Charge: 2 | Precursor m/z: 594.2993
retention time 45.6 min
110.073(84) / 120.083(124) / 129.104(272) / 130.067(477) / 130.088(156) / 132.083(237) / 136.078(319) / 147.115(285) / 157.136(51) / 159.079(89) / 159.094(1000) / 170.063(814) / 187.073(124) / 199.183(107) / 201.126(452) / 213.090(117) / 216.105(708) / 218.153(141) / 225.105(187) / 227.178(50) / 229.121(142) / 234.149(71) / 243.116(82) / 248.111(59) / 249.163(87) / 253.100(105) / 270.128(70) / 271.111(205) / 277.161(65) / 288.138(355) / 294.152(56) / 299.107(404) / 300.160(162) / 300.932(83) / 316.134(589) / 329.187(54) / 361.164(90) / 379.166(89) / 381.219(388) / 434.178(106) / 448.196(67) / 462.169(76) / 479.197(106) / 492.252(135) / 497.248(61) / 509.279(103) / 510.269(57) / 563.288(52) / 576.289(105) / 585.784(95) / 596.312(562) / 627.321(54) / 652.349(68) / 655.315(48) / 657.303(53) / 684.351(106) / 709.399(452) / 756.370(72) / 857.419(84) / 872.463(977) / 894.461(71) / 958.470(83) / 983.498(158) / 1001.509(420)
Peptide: WEYLSQYAK (99%)
Modifications: none
Chemical formula: C57H78N12O16
Precursor mass error: +15.3 ppm
Intensity explained: 55%
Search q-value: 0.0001
Organism: Brochothrix thermosphacta
Observed mass: 1186.584 Da
Fragment ions:
y1-H2O	129.104
y1-NH3	130.088
Y immonium	136.078
y1	147.115
W immonium	159.094
y2-NH3	201.126
y2	218.153
internal-YL-CO	249.163
internal-YL	277.161
a2	288.138
b2	316.134
internal-LSQ	329.187
internal-SQY	379.166
y3	381.219
b3	479.197
y4-NH3	492.252
y4	509.279
parent-NH3^2+	585.784
y5	596.312
y6	709.399
y7	872.463
y8-H2O	983.498
y8	1001.509
Apparently also in the isolation window: DLTTVM[Oxidation]SEFK, 2+, precursor 593.80. Ions: b2 229.121, y5 657.303, y6 756.370, y7 857.419, y8 958.470

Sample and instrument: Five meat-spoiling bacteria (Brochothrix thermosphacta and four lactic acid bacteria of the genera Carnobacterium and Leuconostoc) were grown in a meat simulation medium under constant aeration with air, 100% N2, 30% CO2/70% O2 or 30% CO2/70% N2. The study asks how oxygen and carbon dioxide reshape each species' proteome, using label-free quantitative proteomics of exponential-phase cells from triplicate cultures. Recorded for this sample: material: bacterial cells; medium: meat simulation medium; time: exponential growth phase. Proteolysis: trypsin. Data were collected with HCD fragmentation on Q Exactive HF-X.